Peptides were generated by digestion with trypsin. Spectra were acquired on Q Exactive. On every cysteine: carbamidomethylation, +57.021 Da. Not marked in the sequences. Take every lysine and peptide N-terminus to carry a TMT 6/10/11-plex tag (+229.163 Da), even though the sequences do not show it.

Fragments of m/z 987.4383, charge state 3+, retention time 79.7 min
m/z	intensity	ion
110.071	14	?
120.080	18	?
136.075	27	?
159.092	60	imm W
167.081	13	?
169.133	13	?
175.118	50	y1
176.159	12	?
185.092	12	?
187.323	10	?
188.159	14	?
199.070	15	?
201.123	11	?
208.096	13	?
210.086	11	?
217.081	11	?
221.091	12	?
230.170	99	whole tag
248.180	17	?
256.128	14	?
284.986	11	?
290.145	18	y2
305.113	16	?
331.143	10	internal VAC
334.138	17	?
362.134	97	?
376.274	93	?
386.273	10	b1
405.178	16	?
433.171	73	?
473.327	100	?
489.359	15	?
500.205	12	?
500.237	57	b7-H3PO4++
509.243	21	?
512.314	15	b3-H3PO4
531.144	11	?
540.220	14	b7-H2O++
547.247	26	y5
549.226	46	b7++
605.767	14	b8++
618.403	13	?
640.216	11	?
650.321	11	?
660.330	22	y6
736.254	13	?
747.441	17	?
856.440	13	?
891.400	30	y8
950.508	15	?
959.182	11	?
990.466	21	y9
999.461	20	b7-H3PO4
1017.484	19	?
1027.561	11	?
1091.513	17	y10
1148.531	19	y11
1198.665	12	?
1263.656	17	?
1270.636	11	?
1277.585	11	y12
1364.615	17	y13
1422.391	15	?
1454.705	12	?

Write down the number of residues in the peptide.
24 amino acid residues.

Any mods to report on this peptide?
Yes. On the peptide: phosphorylation on S3.

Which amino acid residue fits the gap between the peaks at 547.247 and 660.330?
Observed difference: 113.083. Matching residue: leucine or isoleucine (L/I). Residue mass: 113.084.

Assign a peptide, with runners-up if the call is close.
RGS[Phospho]ENEDLWAESEGTVACLGAEDR
Estimated confidence: 0.99